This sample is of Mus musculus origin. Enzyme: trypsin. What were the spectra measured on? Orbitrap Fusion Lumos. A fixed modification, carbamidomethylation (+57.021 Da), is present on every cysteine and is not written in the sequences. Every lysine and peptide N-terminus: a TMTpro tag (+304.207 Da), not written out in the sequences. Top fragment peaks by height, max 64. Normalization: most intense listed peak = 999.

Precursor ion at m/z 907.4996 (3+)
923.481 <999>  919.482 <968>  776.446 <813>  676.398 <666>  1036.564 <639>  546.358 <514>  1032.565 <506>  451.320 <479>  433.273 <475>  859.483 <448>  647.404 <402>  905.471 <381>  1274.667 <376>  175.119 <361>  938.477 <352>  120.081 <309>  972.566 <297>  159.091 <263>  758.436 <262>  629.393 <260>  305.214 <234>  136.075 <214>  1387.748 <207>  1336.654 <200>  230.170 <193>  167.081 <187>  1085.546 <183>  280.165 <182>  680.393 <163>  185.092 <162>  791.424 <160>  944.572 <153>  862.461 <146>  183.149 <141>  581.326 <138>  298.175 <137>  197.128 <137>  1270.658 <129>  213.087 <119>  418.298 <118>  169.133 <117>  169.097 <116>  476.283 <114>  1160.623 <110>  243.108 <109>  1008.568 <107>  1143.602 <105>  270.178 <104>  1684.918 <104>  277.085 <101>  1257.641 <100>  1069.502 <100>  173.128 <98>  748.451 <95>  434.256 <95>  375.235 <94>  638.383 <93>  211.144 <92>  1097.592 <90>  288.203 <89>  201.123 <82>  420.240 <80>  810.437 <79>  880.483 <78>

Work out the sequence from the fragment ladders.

Charge 3+ and m/z 907.4996 put the neutral mass of the precursor at 2719.477 Da.

From a start of water plus a proton (19.018), the y ions read from the C-terminal end:
y1 175.119: +156.101 = R
y2 288.203: +113.084 = L/I
y3 375.235: +87.032 = S
y4 476.283: +101.048 = T
y6 676.398: +200.115 = a gap that could be L/I + S, or T + V
y7 791.424: +115.026 = D
y8 862.461: +71.037 = A
y9 919.482: +57.021 = G
y10 1032.565: +113.083 = L/I
y11 1160.623: +128.058 = Q
y12 1274.667: +114.044 = N
y13 1387.748: +113.081 = L/I
y? 1684.918: +297.170 = a gap (residues unknown)
Remainder from the last y ion to MH+: 1035.57 = a gap (residues unknown)

b ladder, starting at 1.007 for a proton, read from the N-terminus:
b1 433.273: +432.266 = Q with the terminal +304.21
b2 546.358: +113.085 = L/I
b3 647.404: +101.046 = T
b4 776.446: +129.042 = E
b5 923.481: +147.035 = M(+15.99)
b6 1036.564: +113.083 = L/I

Reading, N- to C-terminus: QLTEM(+15.99)L[gap 297.170]LNQLGAD[gap 200.115]TSLR (unresolved stretches are given as masses). Leu and Ile weigh the same, so both are written L.

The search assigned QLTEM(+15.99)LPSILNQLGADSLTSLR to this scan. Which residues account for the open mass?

297.170 Da is PSI, whose residues add up to 297.169.
200.115 Da is SL, whose residues add up to 200.116.
The whole peptide comes to 2719.475 Da, against 2719.477 measured.

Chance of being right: 0.99
Explained peaks: {"b5": 923.481, "y9": 919.482, "b4": 776.446, "y6": 676.398, "b6": 1036.564, "b2": 546.358, "y10": 1032.565, "b1": 433.273, "b5-CH4SO": 859.483, "b3": 647.404, "b5-H2O": 905.471, "y12": 1274.667, "y1": 175.119, "b6-CH4SO": 972.566, "b4-H2O": 758.436, "b3-H2O": 629.393, "cleaved tag": 305.214, "y13": 1387.748, "internal PS-H2O": 167.081, "internal LPS-H2O": 280.165, "internal PS": 185.092, "y7": 791.424, "y8": 862.461, "internal LP-CO": 183.149, "internal LPS": 298.175, "y4": 476.283, "y11": 1160.623, "internal NQ": 243.108, "a6": 1008.568, "y11-NH3": 1143.602, "y16": 1684.918, "internal EM(+15.99)": 277.085, "y12-NH3": 1257.641, "internal SI-CO": 173.128, "a4": 748.451, "y3": 375.235, "internal LP": 211.144, "y2": 288.203, "internal SI": 201.123}